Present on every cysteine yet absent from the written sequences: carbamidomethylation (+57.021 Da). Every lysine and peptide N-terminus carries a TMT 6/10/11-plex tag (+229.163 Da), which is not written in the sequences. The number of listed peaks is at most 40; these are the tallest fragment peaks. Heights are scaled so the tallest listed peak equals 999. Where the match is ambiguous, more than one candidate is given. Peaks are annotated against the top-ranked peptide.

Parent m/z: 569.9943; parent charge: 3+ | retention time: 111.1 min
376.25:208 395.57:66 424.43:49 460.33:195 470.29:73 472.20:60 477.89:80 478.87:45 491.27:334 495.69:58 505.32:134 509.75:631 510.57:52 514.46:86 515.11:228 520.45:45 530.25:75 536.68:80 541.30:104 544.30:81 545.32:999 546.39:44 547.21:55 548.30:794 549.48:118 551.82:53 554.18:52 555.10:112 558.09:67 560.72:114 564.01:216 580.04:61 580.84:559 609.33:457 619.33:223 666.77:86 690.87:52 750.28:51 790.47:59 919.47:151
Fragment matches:
- y(1), 376.25
- y(2), 491.27
- b(2), 505.32
- b(7) 2+, 509.75
- y(3)-H2O, 530.25
- b(8) 2+, 545.32
- y(3), 548.30
- y(3) iso1, 549.48
- y(9) 2+, 551.82
- p-H2O 3+, 564.01
- b(9) 2+, 580.84
- b(10) 2+, 609.33
- y(4), 619.33
- b(11) 2+ or y(11) 2+, 666.77
- b(5), 790.47
- b(6), 919.47
Plausible peptides:
- FQTAIEVAAGDK | 99%
Elemental formula: C71[13C]8H128N16[15N]2O23; Precursor error: +0.1 ppm; Bond coverage: 9 of 11; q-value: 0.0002; Neutral mass: 1706.961 Da; Order taken from the database: F1-Q2, A4-I5

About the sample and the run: Taxon: Paratrimastix pyriformis. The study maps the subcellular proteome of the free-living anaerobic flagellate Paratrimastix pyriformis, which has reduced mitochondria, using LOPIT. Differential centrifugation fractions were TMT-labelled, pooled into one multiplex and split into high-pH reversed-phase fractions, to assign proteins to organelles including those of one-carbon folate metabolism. Conditions of this sample: material: cells; tmt channels: differential centrifugation subcellular fractions (LOPIT). Digestion was done with trypsin. Note that the data were acquired on Orbitrap Fusion with CID fragmentation. Fragment m/z values are accurate only to about 0.5.